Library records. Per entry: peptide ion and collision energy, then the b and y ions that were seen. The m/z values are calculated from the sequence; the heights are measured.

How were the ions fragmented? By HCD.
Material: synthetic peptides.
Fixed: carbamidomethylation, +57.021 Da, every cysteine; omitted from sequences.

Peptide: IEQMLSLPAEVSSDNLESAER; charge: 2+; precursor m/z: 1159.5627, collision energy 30
• 1816.89 = 1.83 y17
• 1703.81 = 10.19 y16
• 1616.78 = 7.10 y15
• 1503.69 = 100.00 y14
• 1406.64 = 3.81 y13
• 1335.60 = 4.99 y12
• 1206.56 = 9.25 y11
• 1107.49 = 16.26 y10
• 1020.46 = 5.11 y9
• 933.43 = 2.67 y8
• 818.40 = 16.58 y7
• 815.43 = 2.78 b7
• 808.89 = 1.19 y15++
• 752.35 = 3.27 y14++
• 704.36 = 2.47 y6
• 702.35 = 8.12 b6
• 615.32 = 6.76 b5
• 591.27 = 3.43 y5
• 502.23 = 14.65 b4
• 462.23 = 9.53 y4
• 375.20 = 1.81 y3
• 371.19 = 30.25 b3
• 304.16 = 1.90 y2
• 243.13 = 7.31 b2
• 175.12 = 4.06 y1

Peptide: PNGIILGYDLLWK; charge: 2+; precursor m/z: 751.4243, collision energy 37
• 1404.79 = 1.91 y12
• 1290.75 = 5.66 y11
• 1233.72 = 2.67 y10
• 1120.64 = 15.61 y9
• 1007.56 = 21.04 y8
• 943.49 = 6.46 b9
• 894.47 = 27.25 y7
• 837.45 = 2.72 y6
• 674.39 = 7.81 y5
• 608.38 = 2.22 b6
• 559.36 = 11.96 y4
• 495.29 = 9.77 b5
• 446.28 = 12.93 y3
• 382.21 = 35.06 b4
• 333.19 = 44.56 y2
• 269.12 = 100.00 b3
• 212.10 = 36.67 b2
• 147.11 = 13.70 y1

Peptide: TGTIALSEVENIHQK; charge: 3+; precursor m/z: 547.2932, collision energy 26
• 1196.63 = 1.54 y10
• 1083.54 = 16.93 y9
• 996.51 = 8.66 y8
• 867.47 = 12.11 y7
• 769.91 = 17.22 y14++
• 768.40 = 23.39 y6
• 741.40 = 25.12 y13++
• 690.88 = 42.04 y12++
• 639.36 = 14.90 y5
• 634.34 = 100.00 y11++
• 598.82 = 37.82 y10++
• 542.28 = 32.57 y9++
• 525.31 = 5.22 y4
• 498.76 = 1.44 y8++
• 444.25 = 1.22 b5
• 434.24 = 10.50 y7++
• 412.23 = 15.36 y3
• 384.70 = 1.83 y6++
• 373.21 = 1.78 b4
• 320.18 = 1.06 y5++
• 275.17 = 11.94 y2
• 260.12 = 17.66 b3
• 159.08 = 22.25 b2
• 147.11 = 5.88 y1

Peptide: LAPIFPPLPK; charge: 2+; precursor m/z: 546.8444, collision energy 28
• 908.56 = 9.11 y8
• 811.51 = 6.32 y7
• 698.42 = 27.71 y6
• 551.36 = 14.54 y5
• 490.30 = 3.78 y9++
• 454.78 = 100.00 y8++
• 395.27 = 0.93 b4
• 349.72 = 0.94 y6++
• 282.18 = 1.73 b3
• 244.17 = 4.79 y2
• 185.13 = 5.78 b2
• 147.11 = 1.74 y1

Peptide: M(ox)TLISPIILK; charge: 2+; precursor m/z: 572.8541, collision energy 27
• 997.67 = 12.09 y9
• 896.62 = 62.60 y8
• 885.51 = 3.59 b8
• 783.53 = 100.00 y7
• 772.43 = 2.80 b7
• 670.45 = 87.40 y6
• 583.42 = 23.78 y5
• 562.29 = 4.76 b5
• 486.36 = 1.21 y4
• 475.26 = 7.94 b4
• 448.81 = 1.87 y8++
• 392.27 = 1.47 y7++
• 373.28 = 9.30 y3
• 362.17 = 39.45 b3
• 335.73 = 0.71 y6++
• 260.20 = 13.07 y2
• 249.09 = 76.07 b2
• 147.11 = 8.56 y1

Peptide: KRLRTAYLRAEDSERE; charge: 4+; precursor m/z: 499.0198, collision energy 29
• 835.34 = 4.03 y7
• 720.34 = 15.71 y12++
• 669.82 = 10.79 y11++
• 635.26 = 15.33 y5
• 634.30 = 14.93 y10++
• 570.29 = 17.07 y14+++
• 563.97 = 34.55 b14+++
• 520.96 = 6.77 b13+++
• 520.24 = 45.46 y4
• 501.81 = 7.35 b8++
• 491.95 = 100.00 b12+++
• 453.61 = 11.98 b11+++
• 445.27 = 5.12 b7++
• 433.20 = 3.52 y3
• 386.91 = 11.43 b9+++
• 304.16 = 15.91 y2
• 277.70 = 15.06 b4++
• 148.06 = 7.84 y1

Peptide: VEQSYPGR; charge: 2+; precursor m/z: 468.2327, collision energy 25
• 836.39 = 13.45 y7
• 707.35 = 100.00 y6
• 607.27 = 2.63 b5
• 579.29 = 63.87 y5
• 492.26 = 19.85 y4
• 444.21 = 4.61 b4
• 418.70 = 7.62 y7++
• 357.18 = 14.77 b3
• 354.18 = 31.57 y6++
• 329.19 = 54.79 y3
• 290.15 = 0.24 y5++
• 246.63 = 0.77 y4++
• 232.14 = 4.87 y2
• 229.12 = 55.91 b2
• 175.12 = 1.26 y1

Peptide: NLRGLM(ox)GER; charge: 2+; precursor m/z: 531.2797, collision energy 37
• 887.44 = 8.07 b8
• 758.40 = 6.26 b7
• 701.38 = 3.96 b6
• 678.32 = 17.68 y6
• 621.30 = 4.17 y5
• 554.34 = 17.87 b5
• 444.22 = 19.01 b8++
• 441.26 = 5.21 b4
• 384.24 = 19.64 b3
• 361.18 = 20.28 y3
• 304.16 = 4.20 y2
• 228.13 = 18.44 b2
• 175.12 = 100.00 y1

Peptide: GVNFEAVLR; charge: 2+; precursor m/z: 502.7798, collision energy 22
• 848.46 = 100.00 y7
• 830.44 = 3.22 b8
• 734.42 = 66.31 y6
• 717.36 = 4.93 b7
• 618.29 = 4.79 b6
• 587.35 = 96.88 y5
• 547.25 = 9.01 b5
• 474.27 = 4.95 y8++
• 458.31 = 60.74 y4
• 424.73 = 96.97 y7++
• 418.21 = 14.98 b4
• 387.27 = 20.06 y3
• 367.71 = 5.24 y6++
• 288.20 = 18.70 y2
• 271.14 = 49.49 b3
• 175.12 = 11.61 y1
• 157.10 = 55.91 b2

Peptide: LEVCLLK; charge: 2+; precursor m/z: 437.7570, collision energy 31
• 761.42 = 65.38 y6
• 632.38 = 100.00 y5
• 615.32 = 3.17 b5
• 533.31 = 30.62 y4
• 502.23 = 11.54 b4
• 373.28 = 15.71 y3
• 342.20 = 2.09 b3
• 316.69 = 1.50 y5++
• 267.16 = 0.43 y4++
• 260.20 = 17.80 y2
• 243.13 = 44.31 b2
• 147.11 = 13.34 y1

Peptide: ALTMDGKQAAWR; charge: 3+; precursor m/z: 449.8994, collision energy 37
• 931.47 = 74.46 y8
• 816.45 = 56.59 y7
• 759.43 = 7.51 y6
• 631.33 = 91.55 y5
• 582.28 = 8.09 y10++
• 531.76 = 9.52 y9++
• 503.27 = 72.31 y4
• 466.24 = 28.96 y8++
• 432.24 = 41.38 y3
• 408.73 = 14.00 y7++
• 361.20 = 19.89 y2
• 286.18 = 8.93 b3
• 185.13 = 30.86 b2
• 175.12 = 100.00 y1

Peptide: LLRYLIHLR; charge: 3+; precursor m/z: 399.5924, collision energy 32
• 814.49 = 10.77 y6
• 772.51 = 15.59 b6
• 659.42 = 56.20 b5
• 651.43 = 6.03 y5
• 546.34 = 36.06 b4
• 542.34 = 65.67 y8++
• 538.35 = 29.25 y4
• 485.80 = 12.65 y7++
• 455.29 = 1.95 b7++
• 425.26 = 100.00 y3
• 407.75 = 1.82 y6++
• 383.28 = 25.49 b3
• 330.22 = 1.65 b5++
• 288.20 = 54.54 y2
• 273.67 = 1.83 b4++
• 269.68 = 5.55 y4++
• 227.18 = 4.12 b2
• 213.13 = 49.63 y3++
• 192.14 = 1.61 b3++
• 175.12 = 58.01 y1

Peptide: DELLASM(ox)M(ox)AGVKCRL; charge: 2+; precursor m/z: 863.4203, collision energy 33
• 1368.68 = 1.45 y12
• 1255.60 = 5.36 y11
• 1184.56 = 6.11 y10
• 1097.53 = 2.27 y9
• 950.49 = 5.55 y8
• 803.46 = 14.37 y7
• 741.39 = 2.87 y13++
• 732.42 = 17.80 y6
• 684.84 = 5.46 y12++
• 675.40 = 4.23 y5
• 629.31 = 2.67 b6
• 628.30 = 7.06 y11++
• 592.78 = 5.73 y10++
• 576.33 = 18.21 y4
• 549.27 = 2.42 y9++
• 542.28 = 6.11 b5
• 475.75 = 1.87 y8++
• 471.24 = 15.05 b4
• 448.23 = 14.76 y3
• 358.16 = 78.76 b3
• 288.20 = 3.38 y2
• 245.08 = 100.00 b2
• 132.10 = 0.60 y1

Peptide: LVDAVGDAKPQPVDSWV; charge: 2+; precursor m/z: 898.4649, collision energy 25
• 1583.77 = 18.42 y15
• 1492.76 = 27.66 b15
• 1468.74 = 7.79 y14
• 1405.73 = 20.59 b14
• 1397.71 = 22.06 y13
• 1298.64 = 100.00 y12
• 1290.71 = 30.86 b13
• 1241.62 = 15.43 y11
• 1126.59 = 25.02 y10
• 1094.58 = 47.61 b11
• 1055.55 = 15.98 y9
• 966.53 = 1.47 b10
• 927.46 = 38.40 y8
• 869.47 = 10.09 b9
• 839.93 = 6.27 b16++
• 792.39 = 2.77 y15++
• 746.89 = 11.57 b15++
• 741.38 = 15.75 b8
• 734.88 = 1.55 y14++
• 702.35 = 46.12 y6
• 670.34 = 14.79 b7
• 645.86 = 3.03 b13++
• 596.32 = 1.53 b12++
• 555.31 = 7.92 b6
• 506.22 = 6.50 y4
• 498.29 = 41.75 b5
• 399.22 = 96.44 b4
• 391.20 = 8.58 y3
• 328.19 = 39.16 b3
• 304.17 = 30.66 y2
• 213.16 = 22.96 b2